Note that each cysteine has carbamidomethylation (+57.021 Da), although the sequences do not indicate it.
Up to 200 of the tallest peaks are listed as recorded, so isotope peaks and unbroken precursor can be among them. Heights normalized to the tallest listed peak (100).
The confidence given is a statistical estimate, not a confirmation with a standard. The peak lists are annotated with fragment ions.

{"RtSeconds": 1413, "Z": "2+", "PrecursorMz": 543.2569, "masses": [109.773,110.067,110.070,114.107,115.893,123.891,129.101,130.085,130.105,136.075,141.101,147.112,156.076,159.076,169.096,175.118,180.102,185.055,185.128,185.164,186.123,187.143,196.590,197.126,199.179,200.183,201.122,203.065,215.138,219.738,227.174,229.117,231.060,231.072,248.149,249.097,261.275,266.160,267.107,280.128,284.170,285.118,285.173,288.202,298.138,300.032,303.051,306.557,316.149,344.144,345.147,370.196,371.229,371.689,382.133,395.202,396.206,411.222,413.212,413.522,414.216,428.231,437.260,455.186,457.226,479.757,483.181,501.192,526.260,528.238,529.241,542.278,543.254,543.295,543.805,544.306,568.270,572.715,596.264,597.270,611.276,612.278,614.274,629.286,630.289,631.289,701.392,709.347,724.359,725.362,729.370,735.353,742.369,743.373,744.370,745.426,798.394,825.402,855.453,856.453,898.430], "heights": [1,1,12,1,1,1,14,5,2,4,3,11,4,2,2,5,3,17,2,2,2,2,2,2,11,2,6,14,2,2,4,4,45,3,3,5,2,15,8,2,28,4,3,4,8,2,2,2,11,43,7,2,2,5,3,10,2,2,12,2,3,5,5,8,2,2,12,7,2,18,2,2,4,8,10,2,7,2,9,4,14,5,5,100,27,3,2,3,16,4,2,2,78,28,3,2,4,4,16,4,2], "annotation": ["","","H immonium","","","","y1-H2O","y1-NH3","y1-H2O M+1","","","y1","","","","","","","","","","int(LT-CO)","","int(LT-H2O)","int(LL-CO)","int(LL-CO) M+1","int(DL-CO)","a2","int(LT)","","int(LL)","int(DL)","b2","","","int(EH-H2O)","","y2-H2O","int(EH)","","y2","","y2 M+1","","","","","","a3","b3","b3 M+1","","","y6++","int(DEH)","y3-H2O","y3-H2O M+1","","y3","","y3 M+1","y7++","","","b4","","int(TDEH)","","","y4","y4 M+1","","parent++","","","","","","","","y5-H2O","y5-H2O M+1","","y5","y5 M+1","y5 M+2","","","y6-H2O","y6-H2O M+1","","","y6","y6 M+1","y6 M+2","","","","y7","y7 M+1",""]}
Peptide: DDLLTDEHK (confident, 99%)
Mods: none
Mass error: -4.1 ppm
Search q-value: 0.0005
Observed mass: 1084.499 Da
Peptide ends: one end was not made by the enzyme
Residues the ladder does not order: none

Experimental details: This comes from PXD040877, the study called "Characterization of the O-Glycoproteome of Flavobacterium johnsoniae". The sample analysed here came from Flavobacterium johnsoniae UW101. Conditions of this sample: strain: UW101; material: soluble fraction; extract: SDS-PAGE gel bands, trypsin digest. Protein digestion was performed with trypsin. Recorded on Orbitrap Fusion Lumos.